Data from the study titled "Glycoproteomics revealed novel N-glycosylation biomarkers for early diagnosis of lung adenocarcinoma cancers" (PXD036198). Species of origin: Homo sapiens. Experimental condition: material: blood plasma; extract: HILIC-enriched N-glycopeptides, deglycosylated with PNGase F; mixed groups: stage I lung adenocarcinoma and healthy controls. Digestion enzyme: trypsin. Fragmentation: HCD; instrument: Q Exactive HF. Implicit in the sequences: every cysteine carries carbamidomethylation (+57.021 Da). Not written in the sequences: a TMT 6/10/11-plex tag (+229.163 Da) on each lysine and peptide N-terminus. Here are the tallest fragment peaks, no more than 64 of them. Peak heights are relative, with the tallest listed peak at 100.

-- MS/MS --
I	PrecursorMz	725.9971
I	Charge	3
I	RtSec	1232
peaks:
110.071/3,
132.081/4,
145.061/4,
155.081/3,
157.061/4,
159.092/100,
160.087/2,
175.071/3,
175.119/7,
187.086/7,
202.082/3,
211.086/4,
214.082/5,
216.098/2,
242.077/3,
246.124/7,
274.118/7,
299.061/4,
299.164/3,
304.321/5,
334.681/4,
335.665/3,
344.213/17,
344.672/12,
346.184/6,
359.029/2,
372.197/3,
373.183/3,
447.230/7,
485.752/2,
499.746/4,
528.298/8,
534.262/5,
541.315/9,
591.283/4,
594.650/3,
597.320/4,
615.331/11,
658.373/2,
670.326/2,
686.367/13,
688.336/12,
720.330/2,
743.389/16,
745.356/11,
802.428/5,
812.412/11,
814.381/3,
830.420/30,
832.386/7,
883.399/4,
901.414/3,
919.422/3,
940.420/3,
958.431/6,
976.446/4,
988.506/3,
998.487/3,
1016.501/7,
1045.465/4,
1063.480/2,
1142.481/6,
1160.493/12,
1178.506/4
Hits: {"NPSSAGSWN(-nh3)SGSSGPGSTGNR": "90%"}
Modified residues: ammonia loss on N9; Error: -3.9 ppm; Bond coverage: 18 of 20; Protein match: Fibrinogen alpha chain (FGA, P02671)
Peak assignments: 145.061 (int GS), 155.081 (int GP), 157.061 (int SS-H2O), 159.092 (imm. W), 175.071 (int SS), 175.119 (y1), 216.098 (int SAG), 242.077 (int N(-nh3)SG), 246.124 (int SW-CO), 274.118 (int SW), 335.665 (y7-H2O++), 344.213 (b1), 344.672 (y7++), 346.184 (y3), 373.183 (y8++), 447.230 (y4), 528.298 (b3), 534.262 (y5), 591.283 (y6), 597.320 (b4-H2O), 615.331 (b4), 658.373 (a5), 670.326 (y7-H2O), 686.367 (b5), 688.336 (y7), 720.330 (parent-NH3+++), 743.389 (b6), 745.356 (y8), 802.428 (a7), 812.412 (b7-H2O), 814.381 (y9-H2O), 830.420 (b7), 832.386 (y9), 901.414 (y10-H2O), 919.422 (y10), 958.431 (y11-H2O), 976.446 (y11), 988.506 (a8), 998.487 (b8-H2O), 1016.501 (b8), 1045.465 (y12-H2O), 1063.480 (y12), 1142.481 (y13-H2O), 1160.493 (y13)